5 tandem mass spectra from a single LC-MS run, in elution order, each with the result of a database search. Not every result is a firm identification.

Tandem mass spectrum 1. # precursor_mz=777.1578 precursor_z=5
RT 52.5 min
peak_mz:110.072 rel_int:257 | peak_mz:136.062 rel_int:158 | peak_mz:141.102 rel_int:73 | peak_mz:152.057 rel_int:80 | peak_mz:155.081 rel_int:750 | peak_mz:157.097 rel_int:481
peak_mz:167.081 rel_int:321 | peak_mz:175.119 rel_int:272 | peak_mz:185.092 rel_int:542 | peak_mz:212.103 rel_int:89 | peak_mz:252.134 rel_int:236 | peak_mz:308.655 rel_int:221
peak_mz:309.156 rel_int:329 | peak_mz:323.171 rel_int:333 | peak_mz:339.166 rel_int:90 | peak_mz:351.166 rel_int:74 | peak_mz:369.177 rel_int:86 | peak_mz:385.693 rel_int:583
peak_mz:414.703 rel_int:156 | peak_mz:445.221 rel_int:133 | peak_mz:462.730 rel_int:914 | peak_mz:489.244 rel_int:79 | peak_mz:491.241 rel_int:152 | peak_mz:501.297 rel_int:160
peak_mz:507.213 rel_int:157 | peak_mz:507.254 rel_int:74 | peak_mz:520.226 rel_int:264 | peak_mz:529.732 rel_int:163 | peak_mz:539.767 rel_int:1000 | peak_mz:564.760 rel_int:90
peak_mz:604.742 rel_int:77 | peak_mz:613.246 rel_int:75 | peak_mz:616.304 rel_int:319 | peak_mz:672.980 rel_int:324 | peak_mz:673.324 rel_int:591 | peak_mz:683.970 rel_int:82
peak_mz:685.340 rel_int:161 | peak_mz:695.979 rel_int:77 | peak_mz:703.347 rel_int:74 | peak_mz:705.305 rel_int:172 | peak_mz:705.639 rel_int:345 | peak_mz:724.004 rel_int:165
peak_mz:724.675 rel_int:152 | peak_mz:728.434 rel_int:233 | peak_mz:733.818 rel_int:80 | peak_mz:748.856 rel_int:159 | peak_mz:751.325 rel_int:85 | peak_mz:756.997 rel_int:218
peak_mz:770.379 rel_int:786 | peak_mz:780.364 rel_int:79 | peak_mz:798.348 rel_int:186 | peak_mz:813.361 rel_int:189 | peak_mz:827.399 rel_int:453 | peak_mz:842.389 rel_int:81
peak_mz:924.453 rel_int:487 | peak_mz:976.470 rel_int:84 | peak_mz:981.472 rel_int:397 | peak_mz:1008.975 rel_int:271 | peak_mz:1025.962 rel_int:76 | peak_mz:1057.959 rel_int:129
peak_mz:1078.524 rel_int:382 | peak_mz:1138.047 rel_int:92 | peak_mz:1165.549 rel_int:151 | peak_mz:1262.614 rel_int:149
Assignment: (+229.16)-RDSDM(+15.99)AS(+79.97)HIQQPGGHGNPGPAPSPSPGPGPGPGASER
ID confidence: 70%
Not ruled out: (+229.16)-RDS(+79.97)DM(+15.99)ASHIQQPGGHGNPGPAPSPSPGPGPGPGASER (confidence 15%)
Same sequence; the site is what is uncertain.
Taxon: Mus musculus
Ions assigned, taking the likeliest candidate:
m/z 175.12: y1
m/z 616.30: y6
m/z 308.66: y6^2+
m/z 673.32: y7
m/z 770.38: y8
m/z 385.69: y8^2+
m/z 827.40: y9
m/z 924.45: y10
m/z 462.73: y10^2+
m/z 981.47: y11
m/z 491.24: y11^2+
m/z 1078.52: y12
m/z 539.77: y12^2+
m/z 1165.55: y13
m/z 1262.61: y14
m/z 501.30: b2
m/z 613.25: b8^2+
m/z 733.82: b10^2+
m/z 705.31: b17^3+
m/z 685.34: b4-H2O
m/z 748.86: b11-H3PO4^2+
m/z 155.08: int PG
m/z 157.10: int PS-CO
m/z 167.08: int PS-H2O
m/z 185.09: int PS
m/z 212.10: int NP
m/z 252.13: int PGP
m/z 309.16: int PGPG
m/z 323.17: int PGPA
m/z 339.17: int PSPG
m/z 369.18: int PSPS
m/z 507.25: int PGPAPS
m/z 520.23: int PGGHGN
m/z 110.07: H immonium
m/z 705.64: b17^3+ isotope

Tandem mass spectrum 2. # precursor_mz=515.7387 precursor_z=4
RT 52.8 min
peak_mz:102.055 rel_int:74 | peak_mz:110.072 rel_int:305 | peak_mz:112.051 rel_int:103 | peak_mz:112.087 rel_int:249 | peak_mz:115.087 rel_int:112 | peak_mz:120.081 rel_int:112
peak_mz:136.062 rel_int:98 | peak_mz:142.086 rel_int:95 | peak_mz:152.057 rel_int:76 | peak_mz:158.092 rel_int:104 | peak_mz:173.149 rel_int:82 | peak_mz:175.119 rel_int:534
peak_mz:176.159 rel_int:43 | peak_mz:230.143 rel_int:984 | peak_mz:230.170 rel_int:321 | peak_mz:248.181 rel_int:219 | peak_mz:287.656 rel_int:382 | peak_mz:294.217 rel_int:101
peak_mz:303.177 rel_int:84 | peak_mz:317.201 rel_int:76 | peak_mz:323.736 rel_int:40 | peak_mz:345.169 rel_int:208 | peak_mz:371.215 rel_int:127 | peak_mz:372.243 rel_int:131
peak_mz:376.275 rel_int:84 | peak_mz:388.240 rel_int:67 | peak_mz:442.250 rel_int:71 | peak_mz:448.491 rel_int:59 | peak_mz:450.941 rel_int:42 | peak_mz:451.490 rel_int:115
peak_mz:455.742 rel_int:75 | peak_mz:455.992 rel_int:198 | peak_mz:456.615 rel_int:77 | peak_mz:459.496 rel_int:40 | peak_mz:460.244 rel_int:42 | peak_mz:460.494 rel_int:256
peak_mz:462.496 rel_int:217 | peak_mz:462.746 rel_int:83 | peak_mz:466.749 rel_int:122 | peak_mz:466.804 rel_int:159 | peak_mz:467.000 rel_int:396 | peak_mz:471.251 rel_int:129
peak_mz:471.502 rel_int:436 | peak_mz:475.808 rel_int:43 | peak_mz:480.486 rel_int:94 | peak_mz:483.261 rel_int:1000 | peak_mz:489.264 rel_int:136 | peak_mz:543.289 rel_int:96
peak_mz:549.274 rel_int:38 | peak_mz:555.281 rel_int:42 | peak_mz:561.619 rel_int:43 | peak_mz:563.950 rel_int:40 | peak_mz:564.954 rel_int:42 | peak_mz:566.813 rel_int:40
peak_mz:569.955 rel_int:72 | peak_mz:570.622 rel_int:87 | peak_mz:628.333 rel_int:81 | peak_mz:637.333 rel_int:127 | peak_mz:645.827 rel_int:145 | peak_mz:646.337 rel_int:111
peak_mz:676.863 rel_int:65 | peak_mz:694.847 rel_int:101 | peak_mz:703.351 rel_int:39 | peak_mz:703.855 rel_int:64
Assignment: (+229.16)-K(+229.16)SS(+79.97)T(+79.97)SFDDDAGRR
ID confidence: 25%
Not ruled out: (+229.16)-K(+229.16)SS(+79.97)TS(+79.97)FDDDAGRR (confidence 20%); (+229.16)-K(+229.16)S(+79.97)ST(+79.97)SFDDDAGRR (confidence 20%); (+229.16)-K(+229.16)S(+79.97)STS(+79.97)FDDDAGRR (confidence 15%); none of these (confidence 20%)
Same sequence; the site is what is uncertain.
Taxon: Mus musculus
Ions assigned, taking the likeliest candidate:
m/z 175.12: y1
m/z 388.24: y3
m/z 230.14: y4^2+
m/z 287.66: y5^2+
m/z 345.17: y6^2+
m/z 294.22: b1^2+
m/z 158.09: y1-NH3
m/z 371.22: y3-NH3
m/z 442.25: y4-NH3
m/z 372.24: b3-H3PO4^2+
m/z 462.75: b4-H3PO4^2+
m/z 112.09: R-NH3 immonium
m/z 120.08: F immonium
m/z 230.17: whole tag

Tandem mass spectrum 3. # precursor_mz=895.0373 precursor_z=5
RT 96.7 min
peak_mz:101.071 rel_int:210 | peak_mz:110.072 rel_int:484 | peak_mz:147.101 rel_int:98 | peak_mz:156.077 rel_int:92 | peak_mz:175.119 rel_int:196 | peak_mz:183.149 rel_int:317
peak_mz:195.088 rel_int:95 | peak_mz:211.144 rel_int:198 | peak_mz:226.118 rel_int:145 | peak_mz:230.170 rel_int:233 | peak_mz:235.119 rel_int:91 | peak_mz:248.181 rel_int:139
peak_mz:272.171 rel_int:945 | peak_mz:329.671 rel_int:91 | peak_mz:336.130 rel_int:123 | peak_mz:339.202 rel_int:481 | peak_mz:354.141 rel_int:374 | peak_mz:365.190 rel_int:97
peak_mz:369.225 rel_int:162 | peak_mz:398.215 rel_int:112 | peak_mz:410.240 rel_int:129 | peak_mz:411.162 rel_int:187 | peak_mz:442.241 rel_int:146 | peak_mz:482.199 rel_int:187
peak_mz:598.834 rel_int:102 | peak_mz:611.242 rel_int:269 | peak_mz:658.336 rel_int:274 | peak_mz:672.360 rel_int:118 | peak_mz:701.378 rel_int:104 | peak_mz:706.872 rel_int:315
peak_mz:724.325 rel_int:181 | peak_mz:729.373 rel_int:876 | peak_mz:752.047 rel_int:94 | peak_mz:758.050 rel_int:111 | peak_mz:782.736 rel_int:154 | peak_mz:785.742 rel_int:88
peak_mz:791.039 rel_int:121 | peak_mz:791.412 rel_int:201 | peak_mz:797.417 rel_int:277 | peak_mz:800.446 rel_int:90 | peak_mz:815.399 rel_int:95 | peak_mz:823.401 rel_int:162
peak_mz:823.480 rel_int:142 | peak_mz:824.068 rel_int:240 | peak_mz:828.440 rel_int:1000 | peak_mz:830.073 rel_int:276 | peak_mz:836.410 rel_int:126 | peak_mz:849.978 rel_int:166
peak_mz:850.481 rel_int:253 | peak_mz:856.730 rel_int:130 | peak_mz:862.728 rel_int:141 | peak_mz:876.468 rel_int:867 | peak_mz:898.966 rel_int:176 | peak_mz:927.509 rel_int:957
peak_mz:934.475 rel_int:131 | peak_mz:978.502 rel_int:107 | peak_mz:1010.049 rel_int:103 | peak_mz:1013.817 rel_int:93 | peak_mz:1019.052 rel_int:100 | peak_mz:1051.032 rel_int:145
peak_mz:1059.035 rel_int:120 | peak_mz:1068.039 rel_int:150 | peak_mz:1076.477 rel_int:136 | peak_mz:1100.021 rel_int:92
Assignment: (+229.16)-QENGAVVPLQAGDGEEGPAPQPHS(+79.97)PPSTK(+229.16)T(+79.97)PPANGAPPR
ID confidence: 40%
Not ruled out: (+229.16)-QENGAVVPLQAGDGEEGPAPQPHS(+79.97)PPS(+79.97)TK(+229.16)TPPANGAPPR (confidence 15%); (+229.16)-QENGAVVPLQAGDGEEGPAPQPHS(+79.97)PPST(+79.97)K(+229.16)TPPANGAPPR (confidence 10%); none of these (confidence 35%)
Same sequence; the site is what is uncertain.
Ions assigned, taking the likeliest candidate:
m/z 175.12: y1
m/z 272.17: y2
m/z 369.23: y3
m/z 876.47: y9
m/z 898.97: y15^2+
m/z 658.34: b4
m/z 729.37: b5
m/z 828.44: b6
m/z 927.51: b7
m/z 849.98: y15-H3PO4^2+
m/z 701.38: a5
m/z 800.45: a6
m/z 183.15: int PL-CO
m/z 211.14: int PL
m/z 226.12: int PQ
m/z 235.12: int PH
m/z 339.20: int PLQ
m/z 410.24: int PLQA
m/z 101.07: Q immonium
m/z 110.07: H immonium
m/z 230.17: whole tag
m/z 850.48: y15-H3PO4^2+ isotope

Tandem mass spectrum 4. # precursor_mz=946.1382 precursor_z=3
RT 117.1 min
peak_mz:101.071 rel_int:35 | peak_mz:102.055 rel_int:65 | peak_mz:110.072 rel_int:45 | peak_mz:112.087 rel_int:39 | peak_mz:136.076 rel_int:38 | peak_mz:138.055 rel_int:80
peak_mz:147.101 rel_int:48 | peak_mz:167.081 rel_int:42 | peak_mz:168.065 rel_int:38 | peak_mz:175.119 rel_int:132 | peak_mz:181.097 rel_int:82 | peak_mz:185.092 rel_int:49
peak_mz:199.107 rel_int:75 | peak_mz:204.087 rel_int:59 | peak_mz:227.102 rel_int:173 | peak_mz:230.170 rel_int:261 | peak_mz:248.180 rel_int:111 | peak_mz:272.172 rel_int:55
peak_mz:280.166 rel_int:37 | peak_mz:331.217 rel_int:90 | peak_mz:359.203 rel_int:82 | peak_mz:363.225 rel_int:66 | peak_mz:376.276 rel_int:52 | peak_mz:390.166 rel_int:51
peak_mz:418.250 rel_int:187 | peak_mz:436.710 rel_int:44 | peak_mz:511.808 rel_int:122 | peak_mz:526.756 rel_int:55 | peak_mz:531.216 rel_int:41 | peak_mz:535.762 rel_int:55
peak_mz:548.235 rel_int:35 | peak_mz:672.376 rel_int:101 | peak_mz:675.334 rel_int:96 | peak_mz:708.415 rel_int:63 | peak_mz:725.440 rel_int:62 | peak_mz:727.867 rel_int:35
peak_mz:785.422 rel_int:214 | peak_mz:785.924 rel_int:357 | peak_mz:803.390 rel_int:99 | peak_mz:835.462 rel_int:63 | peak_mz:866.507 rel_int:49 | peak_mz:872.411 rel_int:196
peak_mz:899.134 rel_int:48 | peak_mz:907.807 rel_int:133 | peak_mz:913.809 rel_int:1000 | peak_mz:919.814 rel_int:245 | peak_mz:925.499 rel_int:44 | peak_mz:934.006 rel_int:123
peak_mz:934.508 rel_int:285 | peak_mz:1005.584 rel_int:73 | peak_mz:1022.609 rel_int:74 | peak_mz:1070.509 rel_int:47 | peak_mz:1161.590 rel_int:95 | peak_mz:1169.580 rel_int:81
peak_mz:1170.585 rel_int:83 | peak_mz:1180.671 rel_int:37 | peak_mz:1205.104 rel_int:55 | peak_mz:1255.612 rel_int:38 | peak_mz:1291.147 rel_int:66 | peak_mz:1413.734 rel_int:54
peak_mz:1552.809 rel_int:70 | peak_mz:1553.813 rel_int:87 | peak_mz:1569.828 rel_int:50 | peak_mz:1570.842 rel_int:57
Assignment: (+229.16)-TSPC(+57.02)QS(+79.97)PTVPEYSAPSLPIRPSR
ID confidence: 99%
Not ruled out: none
Taxon: Mus musculus; Stretches of unproven order: P3-C4, P7-V9, P10-E11, S13-A14, P15-L17, P18-R20, P21-S22
Ions assigned:
m/z 175.12: y1
m/z 359.20: y3
m/z 725.44: y6
m/z 363.23: y6^2+
m/z 1022.61: y9
m/z 511.81: y9^2+
m/z 1180.67: y11
m/z 672.38: y12^2+
m/z 1569.83: y14
m/z 785.42: y14^2+
m/z 934.01: y17^2+
m/z 331.22: b1
m/z 418.25: b2
m/z 675.33: b4
m/z 803.39: b5
m/z 708.42: y6-NH3
m/z 1005.58: y9-NH3
m/z 1552.81: y14-NH3
m/z 925.50: y17-NH3^2+
m/z 872.41: b6-H3PO4
m/z 1070.51: b8-H3PO4
m/z 1169.58: b9-H3PO4
m/z 390.17: int PEY
m/z 548.24: int PEYSA
m/z 101.07: Q immonium
m/z 102.06: E immonium
m/z 112.09: R-NH3 immonium
m/z 136.08: Y immonium
m/z 230.17: whole tag
m/z 785.92: y14^2+ isotope
m/z 1170.59: b9-H3PO4 isotope
m/z 1553.81: y14-NH3 isotope
m/z 1570.84: y14 isotope

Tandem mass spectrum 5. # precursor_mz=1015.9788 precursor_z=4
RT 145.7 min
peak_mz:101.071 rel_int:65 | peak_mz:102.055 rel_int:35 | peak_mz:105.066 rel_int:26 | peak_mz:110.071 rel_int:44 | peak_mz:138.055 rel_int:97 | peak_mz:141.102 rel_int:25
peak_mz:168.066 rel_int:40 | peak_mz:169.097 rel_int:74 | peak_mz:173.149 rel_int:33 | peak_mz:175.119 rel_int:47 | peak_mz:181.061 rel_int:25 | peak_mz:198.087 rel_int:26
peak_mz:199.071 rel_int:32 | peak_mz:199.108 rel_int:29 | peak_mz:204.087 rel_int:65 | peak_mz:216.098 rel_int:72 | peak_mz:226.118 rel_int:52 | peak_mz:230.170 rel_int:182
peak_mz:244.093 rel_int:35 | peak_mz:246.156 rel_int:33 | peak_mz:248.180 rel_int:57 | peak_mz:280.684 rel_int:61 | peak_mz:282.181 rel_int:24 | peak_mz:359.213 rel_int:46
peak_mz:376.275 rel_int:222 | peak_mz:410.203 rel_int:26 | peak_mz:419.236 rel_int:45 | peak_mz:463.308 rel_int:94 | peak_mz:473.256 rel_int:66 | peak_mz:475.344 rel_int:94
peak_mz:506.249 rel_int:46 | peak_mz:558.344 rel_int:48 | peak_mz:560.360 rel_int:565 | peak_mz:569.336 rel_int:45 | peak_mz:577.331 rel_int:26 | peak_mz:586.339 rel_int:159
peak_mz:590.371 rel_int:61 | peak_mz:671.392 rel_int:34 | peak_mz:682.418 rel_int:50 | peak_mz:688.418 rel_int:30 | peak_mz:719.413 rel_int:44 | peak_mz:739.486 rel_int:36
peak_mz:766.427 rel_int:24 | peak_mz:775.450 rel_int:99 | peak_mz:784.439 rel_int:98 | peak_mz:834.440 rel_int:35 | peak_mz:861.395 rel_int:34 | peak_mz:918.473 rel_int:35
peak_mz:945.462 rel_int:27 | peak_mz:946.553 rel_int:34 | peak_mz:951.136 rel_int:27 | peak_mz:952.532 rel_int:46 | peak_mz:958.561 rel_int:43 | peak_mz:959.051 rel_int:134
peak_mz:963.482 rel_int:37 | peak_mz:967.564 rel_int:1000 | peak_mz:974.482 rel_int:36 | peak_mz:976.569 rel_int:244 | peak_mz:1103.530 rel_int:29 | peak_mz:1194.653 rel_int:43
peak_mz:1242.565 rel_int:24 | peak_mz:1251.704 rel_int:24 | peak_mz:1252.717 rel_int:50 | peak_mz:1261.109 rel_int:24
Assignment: (+229.16)-EM(+15.99)PGSNIES(+79.97)S(+79.97)PEVEERPAVLSALDQSQSQPSK(+229.16)
ID confidence: 25%
Not ruled out: (+229.16)-EM(+15.99)PGSNIESS(+79.97)PEVEERPAVLS(+79.97)ALDQSQSQPSK(+229.16) (confidence 20%); (+229.16)-EM(+15.99)PGSNIESS(+79.97)PEVEERPAVLSALDQS(+79.97)QSQPSK(+229.16) (confidence 20%); (+229.16)-EM(+15.99)PGSNIES(+79.97)SPEVEERPAVLS(+79.97)ALDQSQSQPSK(+229.16) (confidence 5%); none of these (confidence 30%)
Same sequence; the site is what is uncertain.
Ions assigned, taking the likeliest candidate:
m/z 376.28: y1
m/z 463.31: y2
m/z 560.36: y3
m/z 280.68: y3^2+
m/z 688.42: y4
m/z 775.45: y5
m/z 359.21: b1
m/z 506.25: b2
m/z 861.40: b6
m/z 974.48: b7
m/z 1103.53: b8
m/z 671.39: y4-NH3
m/z 101.07: Q immonium
m/z 102.06: E immonium
m/z 230.17: whole tag

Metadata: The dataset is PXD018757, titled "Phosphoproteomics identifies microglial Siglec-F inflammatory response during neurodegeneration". The sample under study is from Mus musculus. Recorded for this sample: method: TMT labelled, phosphopeptide enrichment, LC-MS/MS. Peptides were generated by digestion with trypsin. Fragmentation was done with HCD.